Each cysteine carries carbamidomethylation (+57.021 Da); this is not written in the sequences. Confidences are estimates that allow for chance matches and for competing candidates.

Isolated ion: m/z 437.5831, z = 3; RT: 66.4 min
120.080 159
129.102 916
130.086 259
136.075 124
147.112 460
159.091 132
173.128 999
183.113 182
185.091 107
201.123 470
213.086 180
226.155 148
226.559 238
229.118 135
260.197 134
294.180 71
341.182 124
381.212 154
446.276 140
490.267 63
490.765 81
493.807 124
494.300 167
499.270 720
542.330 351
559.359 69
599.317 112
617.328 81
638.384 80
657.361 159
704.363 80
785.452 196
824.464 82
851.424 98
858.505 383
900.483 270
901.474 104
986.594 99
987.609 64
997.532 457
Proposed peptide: ISLPDKYLSFK
Confidence: 0.99
Formula: C63H99N13O17
Calculated mass: 1309.7282 Da
Bond coverage: 9 of 10
Source protein: Aspartate carbamoyltransferase (Ferpe_0278, H9UA76)
Taxon: Fervidobacterium pennivorans
Measured neutral mass: 1309.727 Da
Peptide ends: one end was not made by the enzyme
Fragment annotation: {"147.112": "y1", "294.180": "y2", "381.212": "y3", "494.300": "y4", "657.361": "y5", "785.452": "y6", "900.483": "y7", "997.532": "y8", "499.270": "y8++", "201.123": "b2", "129.102": "y1-H2O", "130.086": "y1-NH3", "490.267": "y8-H2O++", "183.113": "b2-H2O", "173.128": "a2", "185.091": "internal PD-CO", "213.086": "internal PD", "341.182": "internal PDK", "617.328": "internal PDKYL", "704.363": "internal PDKYLS", "120.080": "immonium F", "136.075": "immonium Y"}

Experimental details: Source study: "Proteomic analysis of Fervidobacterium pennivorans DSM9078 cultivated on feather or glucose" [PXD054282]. The origin of the sample is Fervidobacterium pennivorans DSM 9078. Experimental condition: strain: DSM 9078; genome: CP003260. The digesting enzyme was trypsin. The data come from Orbitrap Exploris 480.